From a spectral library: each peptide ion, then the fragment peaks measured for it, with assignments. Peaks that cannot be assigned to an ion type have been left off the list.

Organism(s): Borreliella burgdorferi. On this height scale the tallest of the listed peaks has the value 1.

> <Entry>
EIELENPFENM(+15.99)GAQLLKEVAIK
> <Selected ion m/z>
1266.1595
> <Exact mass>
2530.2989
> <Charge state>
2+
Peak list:
129.102 [0.224] [y1-H2O]
147.113 [0.204] [y1]
215.139 [0.411] [a2]
225.123 [0.365] [b2-H2O]
243.134 [0.638] [b2]
260.197 [0.214] [y2]
331.234 [0.516] [y3]
354.167 [0.593] [b3-H2O]
357.178 [0.191] [int LEN]
372.177 [0.976] [b3]
430.303 [0.311] [y4]
467.251 [0.260] [b4-H2O]
485.262 [0.264] [b4]
488.215 [0.217] [int ENPF]
541.336 [0.241] [y5-H2O]
559.346 [0.397] [y5]
614.305 [0.397] [b5]
687.441 [0.456] [y6]
728.347 [0.239] [b6]
800.526 [0.360] [y7]
870.491 [0.372] [y16-CH4SO^2]
902.489 [0.866] [y16^2]
913.609 [0.190] [y8]
959.510 [0.318] [y17^2]
1041.668 [0.196] [y9]
1169.727 [0.413] [y11]
1234.160 [0.532] [prec-CH4SO^2]
1252.763 [0.183] [y12-CH4SO]
1257.156 [0.198] [prec-H2O^2]
1257.655 [0.522] [prec-NH3^2]
1316.762 [0.221] [y12]
1366.807 [0.315] [y13-CH4SO]
1430.806 [0.443] [y13]
1495.846 [0.199] [y14-CH4SO]
1559.847 [0.308] [y14]
1739.971 [0.774] [y16-CH4SO]
1803.968 [1.000] [y16]
1918.011 [0.237] [y17]
Confidence in the match: 99%